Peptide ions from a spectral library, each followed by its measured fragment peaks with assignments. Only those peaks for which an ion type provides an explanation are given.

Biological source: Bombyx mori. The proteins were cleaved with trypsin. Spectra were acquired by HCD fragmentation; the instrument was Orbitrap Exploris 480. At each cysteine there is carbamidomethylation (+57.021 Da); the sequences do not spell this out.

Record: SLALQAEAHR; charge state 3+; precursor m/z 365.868
  173.129[100.0%] = a2+
  157.134[45.3%] = int. LA-CO
  583.295[38.8%] = y5+
  711.355[27.6%] = y6+
  175.119[25.7%] = y1+
  185.129[18.3%] = int. LA
  347.670[17.9%] = y6-NH3++
  201.124[16.6%] = b2+
  347.176[15.1%] = y6-H2O++
  383.217[14.1%] = y3+
  512.259[13.8%] = y4+
  694.329[13.1%] = y6-NH3+
  242.150[6.4%] = int. LQ
  312.179[5.4%] = y2+
  693.346[3.7%] = y6-H2O+
  313.187[3.6%] = int. ALQ
  412.722[3.2%] = y7++
Posterior probability: 99%

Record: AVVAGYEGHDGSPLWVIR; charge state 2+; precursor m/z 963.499
  1236.651[100.0%] = y11+
  927.545[94.8%] = y8+
  828.913[82.8%] = y15++
  171.113[68.2%] = b2+
  1042.571[67.9%] = y9+
  1365.698[65.9%] = y12+
  1585.783[62.7%] = y14+
  878.447[59.3%] = y16++
  1656.820[57.0%] = y15+
  270.181[55.7%] = b3+
  175.119[54.6%] = y1+
  783.491[53.6%] = y6+
  793.393[52.3%] = y14++
  1179.626[46.9%] = y10+
  954.492[32.0%] = precursor-H2O++
  1528.755[26.7%] = y13+
  387.272[25.0%] = y3+
  764.882[22.5%] = y13++
  590.318[21.9%] = y10++
  288.203[21.2%] = y2+
  683.354[18.3%] = y12++
  618.829[18.0%] = y11++
  573.356[17.2%] = y4+
  999.461[16.6%] = b10+
  398.241[16.4%] = b5+
  819.906[14.6%] = b16++
  1143.500[13.3%] = b12+
  341.221[13.1%] = b4+
  674.347[12.9%] = y12-H2O++
  228.135[11.6%] = int. VAG
Posterior probability: 99%